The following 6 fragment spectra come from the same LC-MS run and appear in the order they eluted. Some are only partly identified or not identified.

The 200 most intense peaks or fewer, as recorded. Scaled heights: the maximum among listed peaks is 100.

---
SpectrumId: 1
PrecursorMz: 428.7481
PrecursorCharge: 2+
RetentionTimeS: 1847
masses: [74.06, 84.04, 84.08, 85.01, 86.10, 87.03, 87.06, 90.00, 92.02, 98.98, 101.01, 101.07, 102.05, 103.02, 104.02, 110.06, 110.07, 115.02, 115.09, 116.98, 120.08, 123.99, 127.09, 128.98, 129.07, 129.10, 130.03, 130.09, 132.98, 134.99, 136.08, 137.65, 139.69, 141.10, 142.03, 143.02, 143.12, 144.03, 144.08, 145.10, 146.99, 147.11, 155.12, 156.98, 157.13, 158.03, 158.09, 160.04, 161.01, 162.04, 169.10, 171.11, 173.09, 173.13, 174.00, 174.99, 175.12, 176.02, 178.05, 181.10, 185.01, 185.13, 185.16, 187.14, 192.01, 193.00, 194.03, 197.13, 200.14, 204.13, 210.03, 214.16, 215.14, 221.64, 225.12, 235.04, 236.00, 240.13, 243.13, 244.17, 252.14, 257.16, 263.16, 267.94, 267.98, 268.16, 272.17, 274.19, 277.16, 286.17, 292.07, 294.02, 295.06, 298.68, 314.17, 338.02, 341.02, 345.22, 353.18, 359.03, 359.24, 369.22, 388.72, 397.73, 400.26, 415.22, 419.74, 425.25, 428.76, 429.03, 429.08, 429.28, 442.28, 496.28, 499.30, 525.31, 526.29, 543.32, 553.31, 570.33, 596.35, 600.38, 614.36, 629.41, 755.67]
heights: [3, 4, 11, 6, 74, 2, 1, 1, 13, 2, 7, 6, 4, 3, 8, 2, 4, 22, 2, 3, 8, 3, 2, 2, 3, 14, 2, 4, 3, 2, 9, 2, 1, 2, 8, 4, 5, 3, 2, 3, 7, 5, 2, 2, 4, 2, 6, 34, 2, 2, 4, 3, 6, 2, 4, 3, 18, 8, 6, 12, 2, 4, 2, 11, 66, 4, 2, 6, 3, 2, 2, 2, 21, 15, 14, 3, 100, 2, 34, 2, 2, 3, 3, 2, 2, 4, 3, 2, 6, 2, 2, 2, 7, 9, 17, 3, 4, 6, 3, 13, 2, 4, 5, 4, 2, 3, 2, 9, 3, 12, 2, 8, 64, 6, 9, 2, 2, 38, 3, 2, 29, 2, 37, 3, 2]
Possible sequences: {"(+27.99)-TLATPAVR": "85%"}
Precursor neutral mass: 855.482 Da
Annotation:
86.10	Imm-L/I
442.28	y4
543.32	y5
614.36	y6
243.13	b2
596.35	y6-18
215.14	a2
175.12	y1
314.17	b3
221.64	y4^2
225.12	b2-18
298.68	y6-18^2
425.25	y4-17
173.09	int AT
345.22	y3
158.09	y1-17
143.12	int AV-28
157.13	int LA-28
169.10	int PA
102.05	a1
268.16	int PAV
185.13	int LA
145.10	int AT-28
74.06	Imm-T
263.16	y5-18^2
415.22	b4
272.17	y5^2
257.16	y2-17
171.11	int AV
526.29	y5-17
419.74	p-18^2
141.10	int PA-28
286.17	a3
274.19	y2
525.31	y5-18

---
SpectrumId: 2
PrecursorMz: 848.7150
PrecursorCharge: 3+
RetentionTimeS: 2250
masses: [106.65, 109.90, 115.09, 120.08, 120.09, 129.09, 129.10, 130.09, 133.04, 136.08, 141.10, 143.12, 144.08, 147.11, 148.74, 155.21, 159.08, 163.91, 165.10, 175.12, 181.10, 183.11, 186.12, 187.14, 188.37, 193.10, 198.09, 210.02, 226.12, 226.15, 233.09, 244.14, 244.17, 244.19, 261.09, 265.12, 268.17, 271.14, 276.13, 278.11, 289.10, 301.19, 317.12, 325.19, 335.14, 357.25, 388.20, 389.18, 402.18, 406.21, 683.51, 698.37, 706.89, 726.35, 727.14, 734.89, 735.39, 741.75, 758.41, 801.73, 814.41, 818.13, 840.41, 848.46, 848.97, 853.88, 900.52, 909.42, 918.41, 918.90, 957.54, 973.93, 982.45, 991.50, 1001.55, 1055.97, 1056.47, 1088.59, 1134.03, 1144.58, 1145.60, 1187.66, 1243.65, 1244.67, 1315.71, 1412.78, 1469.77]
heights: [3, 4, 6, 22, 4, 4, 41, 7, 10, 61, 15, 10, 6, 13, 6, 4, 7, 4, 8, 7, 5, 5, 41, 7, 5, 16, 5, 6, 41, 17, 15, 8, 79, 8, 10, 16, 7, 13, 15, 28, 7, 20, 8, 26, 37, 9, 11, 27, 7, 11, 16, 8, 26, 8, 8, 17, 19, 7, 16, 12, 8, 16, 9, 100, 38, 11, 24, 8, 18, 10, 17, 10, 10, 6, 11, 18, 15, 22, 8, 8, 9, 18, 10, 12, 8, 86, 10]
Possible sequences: {"YNGVFQEC(+57.02)C(+57.02)QAE(+57.02)DKGAC(+57.02)LLPK": "60%"}
Precursor neutral mass: 2543.123 Da
Annotation:
244.17	y2
136.08	Imm-Y
129.10	y1-18
335.14	b3
278.11	b2
120.08	Imm-F
1055.97	y17^2
918.41	y15^2
226.15	y2-18
758.41	y7
1056.47	y17^2 M+1
147.11	y1
271.14	int NGV
853.88	y14^2
1001.55	y9
982.45	y16^2
973.93	y16-17^2
133.04	Imm-C(cam)
918.90	y15^2 M+1
261.09	b2-17
357.25	y3
317.12	b3-18
1134.03	y19^2
909.42	y15-18^2
289.10	int GAC(+57.02)
130.09	y1-17

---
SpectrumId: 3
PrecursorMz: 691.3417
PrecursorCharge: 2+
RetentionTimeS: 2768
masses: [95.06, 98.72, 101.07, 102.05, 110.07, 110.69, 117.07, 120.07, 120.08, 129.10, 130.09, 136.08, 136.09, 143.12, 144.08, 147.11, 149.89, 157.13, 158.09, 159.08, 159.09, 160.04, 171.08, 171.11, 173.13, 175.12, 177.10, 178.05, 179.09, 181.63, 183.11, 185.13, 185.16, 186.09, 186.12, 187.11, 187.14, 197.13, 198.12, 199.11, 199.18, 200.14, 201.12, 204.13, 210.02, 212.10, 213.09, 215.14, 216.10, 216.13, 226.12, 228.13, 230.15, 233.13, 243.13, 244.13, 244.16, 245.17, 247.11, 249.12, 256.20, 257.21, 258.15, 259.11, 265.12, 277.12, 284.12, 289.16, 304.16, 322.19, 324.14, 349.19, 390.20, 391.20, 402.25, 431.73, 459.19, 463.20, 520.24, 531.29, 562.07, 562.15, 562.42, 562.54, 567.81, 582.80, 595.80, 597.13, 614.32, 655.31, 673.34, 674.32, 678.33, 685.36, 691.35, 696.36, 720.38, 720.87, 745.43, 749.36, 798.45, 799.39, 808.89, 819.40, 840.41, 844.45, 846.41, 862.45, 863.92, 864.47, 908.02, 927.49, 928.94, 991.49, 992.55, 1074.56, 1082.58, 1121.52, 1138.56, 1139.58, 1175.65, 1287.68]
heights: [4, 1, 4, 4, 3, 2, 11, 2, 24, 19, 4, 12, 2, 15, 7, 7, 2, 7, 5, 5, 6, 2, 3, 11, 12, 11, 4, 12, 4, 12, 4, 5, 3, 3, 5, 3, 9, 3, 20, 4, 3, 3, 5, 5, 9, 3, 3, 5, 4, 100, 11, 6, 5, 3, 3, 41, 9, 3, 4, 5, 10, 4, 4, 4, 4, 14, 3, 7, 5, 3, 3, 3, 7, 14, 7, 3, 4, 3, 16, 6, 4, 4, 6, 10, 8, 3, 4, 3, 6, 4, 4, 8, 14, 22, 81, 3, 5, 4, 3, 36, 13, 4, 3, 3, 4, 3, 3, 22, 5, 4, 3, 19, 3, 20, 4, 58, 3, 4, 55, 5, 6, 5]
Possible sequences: {"(+57.02)-SVFEIAM(+15.99)ELNR": "65%"}
Precursor neutral mass: 1380.669 Da
Annotation:
216.13	a2
691.35	p^2
1074.56	y9-64
1138.56	y9
244.13	b2
749.36	y6
120.08	Imm-F
685.36	y6-64
862.45	y7
991.49	y8
927.49	y8-64
520.24	b4
391.20	b3
678.33	y5
277.12	int FE
798.45	y7-64
117.07	a1
226.12	b2-18
175.12	y1
289.16	y2
157.13	int IA-28
402.25	y3
390.20	int FEI
228.13	int LN
614.32	y5-64
531.29	y4
185.13	int IA
249.12	int FE-28
158.09	y1-17
215.14	int EI-28
102.05	Imm-E
259.11	int FE-18
431.73	y7^2
243.13	int EI
200.14	int LN-28

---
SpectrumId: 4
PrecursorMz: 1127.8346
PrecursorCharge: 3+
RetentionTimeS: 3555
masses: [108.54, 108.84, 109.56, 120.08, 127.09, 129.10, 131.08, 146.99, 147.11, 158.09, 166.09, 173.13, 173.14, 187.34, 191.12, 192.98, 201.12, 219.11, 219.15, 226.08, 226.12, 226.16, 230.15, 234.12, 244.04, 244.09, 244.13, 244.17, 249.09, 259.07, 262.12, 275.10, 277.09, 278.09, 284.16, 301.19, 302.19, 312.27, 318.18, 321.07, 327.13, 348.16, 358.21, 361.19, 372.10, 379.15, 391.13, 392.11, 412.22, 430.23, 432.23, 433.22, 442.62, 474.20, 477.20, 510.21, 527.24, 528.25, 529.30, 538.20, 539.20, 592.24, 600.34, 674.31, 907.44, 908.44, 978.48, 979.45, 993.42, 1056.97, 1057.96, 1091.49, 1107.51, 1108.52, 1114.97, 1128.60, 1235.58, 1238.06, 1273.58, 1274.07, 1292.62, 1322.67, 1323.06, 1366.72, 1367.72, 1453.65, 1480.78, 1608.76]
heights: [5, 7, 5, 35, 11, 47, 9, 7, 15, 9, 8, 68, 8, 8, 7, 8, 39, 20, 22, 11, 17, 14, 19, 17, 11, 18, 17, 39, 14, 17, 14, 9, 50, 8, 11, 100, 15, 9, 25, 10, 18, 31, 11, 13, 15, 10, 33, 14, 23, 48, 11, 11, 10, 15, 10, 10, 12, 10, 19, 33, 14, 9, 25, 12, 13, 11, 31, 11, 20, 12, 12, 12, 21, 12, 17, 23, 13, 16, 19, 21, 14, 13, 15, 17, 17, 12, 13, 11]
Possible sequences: {"TVM(+15.99)ENFVAFVDKC(+57.02)C(+57.02)AADDK(+57.02)EAC(+57.02)FAVEGPK": "35%", "TVM(+15.99)ENFVAFVDKC(+57.02)C(+57.02)AADD(+57.02)KEAC(+57.02)FAVEGPK": "15%", "TVM(+15.99)ENFVAFVDKC(+57.02)C(+57.02)AAD(+57.02)DKEAC(+57.02)FAVEGPK": "10%", "TVM(+15.99)ENFVAFVDKC(+57.02)C(+57.02)AADDKE(+57.02)AC(+57.02)FAVEGPK": "5%"}
Precursor neutral mass: 3380.482 Da
Annotation, taking the likeliest candidate:
301.19	y3
173.13	a2
430.23	y4
129.10	y1-18
201.12	b2
244.17	y2
120.08	Imm-F
391.13	int M(+15.99)EN
538.20	int M(+15.99)ENF
978.48	y9
348.16	b3
600.34	y6
318.18	int FVA
412.22	y4-18
1107.51	y10
529.30	y5
302.19	y3 M+1
147.11	y1
539.20	int M(+15.99)ENF M+1
1292.62	y11
392.11	int C(+57.02)C(+57.02)A
226.16	y2-18
907.44	y8
361.19	int NFV
674.31	b6-64
1056.97	y18^2
527.24	b5-64
284.16	y3-17
432.23	int NFVA
379.15	int AC(+57.02)F
477.20	b4

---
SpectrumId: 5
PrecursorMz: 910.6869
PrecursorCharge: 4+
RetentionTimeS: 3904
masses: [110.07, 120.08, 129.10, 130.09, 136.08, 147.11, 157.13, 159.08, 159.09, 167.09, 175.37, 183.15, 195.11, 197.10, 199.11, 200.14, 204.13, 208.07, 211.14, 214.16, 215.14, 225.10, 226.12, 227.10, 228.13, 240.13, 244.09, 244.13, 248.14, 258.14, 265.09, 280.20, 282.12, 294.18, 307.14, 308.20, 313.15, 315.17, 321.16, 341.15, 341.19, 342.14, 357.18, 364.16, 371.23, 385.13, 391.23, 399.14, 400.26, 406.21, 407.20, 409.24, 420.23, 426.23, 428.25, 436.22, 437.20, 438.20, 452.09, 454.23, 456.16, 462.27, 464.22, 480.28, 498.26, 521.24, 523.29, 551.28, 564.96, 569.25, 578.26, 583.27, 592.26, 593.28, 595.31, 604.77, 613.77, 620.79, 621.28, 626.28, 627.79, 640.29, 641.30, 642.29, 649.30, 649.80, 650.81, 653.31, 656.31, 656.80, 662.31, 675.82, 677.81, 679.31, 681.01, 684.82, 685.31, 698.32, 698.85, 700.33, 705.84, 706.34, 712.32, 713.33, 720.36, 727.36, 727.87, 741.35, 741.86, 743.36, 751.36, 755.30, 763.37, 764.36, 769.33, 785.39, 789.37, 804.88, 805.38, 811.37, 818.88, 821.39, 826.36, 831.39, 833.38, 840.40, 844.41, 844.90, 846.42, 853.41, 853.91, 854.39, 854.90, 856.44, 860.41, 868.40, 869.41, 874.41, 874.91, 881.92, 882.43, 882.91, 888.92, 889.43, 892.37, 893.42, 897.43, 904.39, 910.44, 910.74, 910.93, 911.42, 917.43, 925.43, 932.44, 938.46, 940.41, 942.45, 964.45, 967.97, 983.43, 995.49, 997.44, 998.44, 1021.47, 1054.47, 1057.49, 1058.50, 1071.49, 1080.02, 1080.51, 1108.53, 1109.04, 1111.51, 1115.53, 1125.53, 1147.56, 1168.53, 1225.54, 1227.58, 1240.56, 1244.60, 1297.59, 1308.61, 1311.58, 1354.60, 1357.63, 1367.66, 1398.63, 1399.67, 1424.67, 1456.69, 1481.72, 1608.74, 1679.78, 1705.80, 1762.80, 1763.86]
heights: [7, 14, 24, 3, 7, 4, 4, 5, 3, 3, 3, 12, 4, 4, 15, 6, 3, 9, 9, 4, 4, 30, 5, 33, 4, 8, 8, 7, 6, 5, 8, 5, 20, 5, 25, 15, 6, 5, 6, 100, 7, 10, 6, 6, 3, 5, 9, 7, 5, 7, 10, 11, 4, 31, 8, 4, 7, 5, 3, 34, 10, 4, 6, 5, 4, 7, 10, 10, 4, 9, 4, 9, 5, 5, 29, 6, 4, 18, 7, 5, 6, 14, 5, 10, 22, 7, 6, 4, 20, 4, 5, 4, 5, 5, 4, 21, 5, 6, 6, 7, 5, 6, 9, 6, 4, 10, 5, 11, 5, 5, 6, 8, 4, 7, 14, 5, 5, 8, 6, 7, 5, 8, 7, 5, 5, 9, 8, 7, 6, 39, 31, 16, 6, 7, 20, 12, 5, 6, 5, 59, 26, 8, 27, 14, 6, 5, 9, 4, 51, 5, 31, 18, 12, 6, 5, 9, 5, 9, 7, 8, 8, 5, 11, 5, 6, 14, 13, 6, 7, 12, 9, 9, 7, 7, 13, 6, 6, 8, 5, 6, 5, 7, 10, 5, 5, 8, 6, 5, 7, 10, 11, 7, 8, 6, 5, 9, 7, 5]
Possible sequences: {"SEVNNPAIGKDENISPQVKGVEDM(+15.99)GHEVGSMLDK": "25%", "SEVNNPAIGKDENISPQVKGVEDMGHEVGSM(+15.99)LDK": "5%"}
Precursor neutral mass: 3638.718 Da
Annotation, taking the likeliest candidate:
888.92	b17-17^2
129.10	y1-18
684.82	b13^2
860.41	y8-18
889.43	b17-17^2 M+1
1080.02	y20^2
741.35	b14^2
1399.67	y26-17^2
583.27	y16^3
712.32	b7
938.46	b18-17^2
1108.53	b11-17
897.43	b17^2
1481.72	b14
964.45	b27^3
244.13	y2-18
110.07	Imm-H
1071.49	y20-17^2
627.79	b12^2
1125.53	b11
874.41	y16^2
874.91	y16^2 M+1
741.86	b14^2 M+1
685.31	b13^2 M+1
593.28	y5
675.82	b13-18^2
147.11	y1
130.09	y1-17

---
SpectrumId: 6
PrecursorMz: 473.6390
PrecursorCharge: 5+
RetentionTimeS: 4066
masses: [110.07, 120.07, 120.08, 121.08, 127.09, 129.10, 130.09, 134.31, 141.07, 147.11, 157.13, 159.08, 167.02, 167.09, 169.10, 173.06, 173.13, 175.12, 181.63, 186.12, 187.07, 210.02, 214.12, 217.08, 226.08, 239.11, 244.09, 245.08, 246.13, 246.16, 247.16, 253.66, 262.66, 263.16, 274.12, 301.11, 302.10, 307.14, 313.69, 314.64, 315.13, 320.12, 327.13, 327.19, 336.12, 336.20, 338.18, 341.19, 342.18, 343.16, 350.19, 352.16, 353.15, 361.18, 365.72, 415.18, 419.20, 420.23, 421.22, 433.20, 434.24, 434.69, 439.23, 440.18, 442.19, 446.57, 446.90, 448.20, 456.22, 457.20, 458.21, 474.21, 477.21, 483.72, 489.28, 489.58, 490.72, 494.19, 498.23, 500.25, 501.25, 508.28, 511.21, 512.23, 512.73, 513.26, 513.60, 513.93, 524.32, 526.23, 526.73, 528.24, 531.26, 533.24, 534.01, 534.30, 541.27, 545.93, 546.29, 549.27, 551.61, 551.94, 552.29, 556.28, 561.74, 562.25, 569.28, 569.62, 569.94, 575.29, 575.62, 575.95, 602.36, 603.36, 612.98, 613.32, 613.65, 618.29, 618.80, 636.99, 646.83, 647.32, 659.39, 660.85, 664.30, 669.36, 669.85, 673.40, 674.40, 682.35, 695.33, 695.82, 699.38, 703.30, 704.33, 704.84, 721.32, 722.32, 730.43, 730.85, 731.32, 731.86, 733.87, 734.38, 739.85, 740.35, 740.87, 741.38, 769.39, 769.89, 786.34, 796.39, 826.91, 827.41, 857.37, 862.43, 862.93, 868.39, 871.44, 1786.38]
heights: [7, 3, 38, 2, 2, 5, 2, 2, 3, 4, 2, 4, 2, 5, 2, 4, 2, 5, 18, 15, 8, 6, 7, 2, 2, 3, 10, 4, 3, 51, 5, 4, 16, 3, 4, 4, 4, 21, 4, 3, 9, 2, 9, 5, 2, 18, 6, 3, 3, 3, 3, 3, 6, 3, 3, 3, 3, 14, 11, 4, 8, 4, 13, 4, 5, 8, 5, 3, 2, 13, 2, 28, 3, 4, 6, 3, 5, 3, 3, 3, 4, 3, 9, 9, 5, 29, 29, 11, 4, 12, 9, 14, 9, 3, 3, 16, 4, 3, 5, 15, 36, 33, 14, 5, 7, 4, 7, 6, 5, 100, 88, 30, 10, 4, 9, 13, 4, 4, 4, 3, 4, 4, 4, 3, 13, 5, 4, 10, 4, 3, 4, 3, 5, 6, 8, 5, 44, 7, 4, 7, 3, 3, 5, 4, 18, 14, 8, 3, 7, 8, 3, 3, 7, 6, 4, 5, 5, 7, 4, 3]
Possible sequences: {"NVQDAIADAEQRGEH(+57.02)ALKDAR": "70%"}
Precursor neutral mass: 2363.159 Da
Annotation:
575.29	y15^3
575.62	y15^3 M+1
246.16	y2
551.61	y14^3
551.94	y14^3 M+1
575.95	y15^3 M+2
513.26	y13^3
513.60	y13^3 M+1
186.12	a2
528.24	b5
457.20	b4
613.32	y16^3 M+1
513.93	y13^3 M+2
673.40	y6
602.36	y5
315.13	int QDA
511.21	b5-17
612.98	y16^3
434.24	y7^2
769.89	y13^2 M+1
446.57	y11^3
214.12	b2
826.91	y14^2
769.39	y13^2
110.07	Imm-H
827.41	y14^2 M+1
489.28	y4
733.87	y12^2
862.93	y15^2 M+1
247.16	y2 M+1
175.12	y1
669.36	y11^2
862.43	y15^2
446.90	y11^3 M+1
695.33	b7-17
674.40	y6 M+1
669.85	y11^2 M+1
613.65	y16^3 M+2
603.36	y5 M+1
734.38	y12^2 M+1
440.18	b4-17
660.85	y11-17^2
489.58	y12^3
361.18	y3
500.25	a5
342.18	b3
343.16	int VQD
458.21	b4 M+1

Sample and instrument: The sample comes from Mus musculus. Experimental condition: material: keratinocytes; genotype: Cre-inducible TurboID-MAP3K1 transgenic. enzyme=trypsin. Fragment spectra were generated by HCD and measured on Orbitrap Eclipse.